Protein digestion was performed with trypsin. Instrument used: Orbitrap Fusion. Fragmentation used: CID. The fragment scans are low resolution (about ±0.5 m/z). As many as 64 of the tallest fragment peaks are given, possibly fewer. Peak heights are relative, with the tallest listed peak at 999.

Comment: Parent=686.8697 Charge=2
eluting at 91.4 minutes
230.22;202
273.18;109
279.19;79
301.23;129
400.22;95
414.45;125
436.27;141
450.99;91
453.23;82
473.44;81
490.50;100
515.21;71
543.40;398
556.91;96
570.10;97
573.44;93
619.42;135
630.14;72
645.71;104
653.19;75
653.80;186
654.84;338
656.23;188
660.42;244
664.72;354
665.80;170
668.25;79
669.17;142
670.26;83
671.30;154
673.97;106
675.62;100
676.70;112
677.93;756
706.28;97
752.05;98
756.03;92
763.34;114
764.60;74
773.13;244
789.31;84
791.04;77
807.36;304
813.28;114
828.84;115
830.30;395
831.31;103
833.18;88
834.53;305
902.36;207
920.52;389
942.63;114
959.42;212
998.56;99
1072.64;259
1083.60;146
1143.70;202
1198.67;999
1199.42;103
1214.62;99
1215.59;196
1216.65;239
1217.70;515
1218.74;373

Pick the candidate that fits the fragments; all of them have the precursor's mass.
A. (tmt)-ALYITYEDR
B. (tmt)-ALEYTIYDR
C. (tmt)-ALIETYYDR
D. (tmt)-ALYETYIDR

The answer is B, (tmt)-ALEYTIYDR. Ion types: b and y; matched: 7 for A, 12 for B, 9 for C and 8 for D.

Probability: 99%
Ions assigned:
* 273.18 = a(1)
* 301.23 = b(1)
* 414.45 = b(2)
* 436.27 = y(3)-NH3
* 453.23 = y(3)
* 515.21 = a(3)
* 543.40 = b(3)
* 677.93 = p-H2O++
* 706.28 = b(4)
* 789.31 = b(5)-H2O
* 807.36 = b(5)
* 813.28 = y(6)-NH3
* 830.30 = y(6)
* 831.31 = y(6) iso1
* 920.52 = b(6)
* 959.42 = y(7)
* 1072.64 = y(8)
* 1083.60 = b(7)
* 1198.67 = b(8)